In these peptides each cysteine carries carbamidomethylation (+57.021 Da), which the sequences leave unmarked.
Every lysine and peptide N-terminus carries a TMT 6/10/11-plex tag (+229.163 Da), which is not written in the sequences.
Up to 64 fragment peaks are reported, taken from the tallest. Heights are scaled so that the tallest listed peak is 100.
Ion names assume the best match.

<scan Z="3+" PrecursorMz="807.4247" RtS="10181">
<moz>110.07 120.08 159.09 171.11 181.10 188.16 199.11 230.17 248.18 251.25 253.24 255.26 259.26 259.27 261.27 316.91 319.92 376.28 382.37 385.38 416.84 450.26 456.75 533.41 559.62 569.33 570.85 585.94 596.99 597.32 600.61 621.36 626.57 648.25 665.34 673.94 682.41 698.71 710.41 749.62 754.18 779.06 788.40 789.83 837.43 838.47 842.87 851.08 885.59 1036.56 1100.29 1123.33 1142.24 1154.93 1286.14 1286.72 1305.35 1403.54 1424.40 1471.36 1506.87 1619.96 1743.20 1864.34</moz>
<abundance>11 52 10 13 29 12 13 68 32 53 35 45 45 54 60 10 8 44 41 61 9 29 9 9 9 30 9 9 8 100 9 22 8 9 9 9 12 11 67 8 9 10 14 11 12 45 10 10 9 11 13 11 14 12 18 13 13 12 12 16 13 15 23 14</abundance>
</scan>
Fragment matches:
120.08,immonium F
230.17,cleaved tag
376.28,y1
450.26,b2
569.33,a3
597.32,b3
621.36,y3
682.41,a4
710.41,b4
837.43,y5
838.47,b5
1036.56,b7
Best hit: GYFIQPTVFSDVTDNMK
Estimated probability: 0.99
Not ruled out: none
PTMs: only the fixed ones | Theoretical neutral mass: 2419.2499 Da | Mass error: +1.0 ppm | Bond coverage: 8 of 16 | Neutral mass: 2419.252 Da | Order not fixed by the main ion series: G1-Y2, P6-T7, V8-V12, T13-D14, N15-M16

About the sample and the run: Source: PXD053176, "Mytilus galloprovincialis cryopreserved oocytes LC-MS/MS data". The sample was sourced from Mytilus galloprovincialis. The sample: material: oocytes; multiplexed conditions: seawater control, DMSO 1.5 M, ethylene glycol 1.5 M, each cryoprotectant with flash freezing or monitored slow freezing; fraction: 6. The peptides result from digestion with trypsin. Data were collected on LTQ Orbitrap Elite.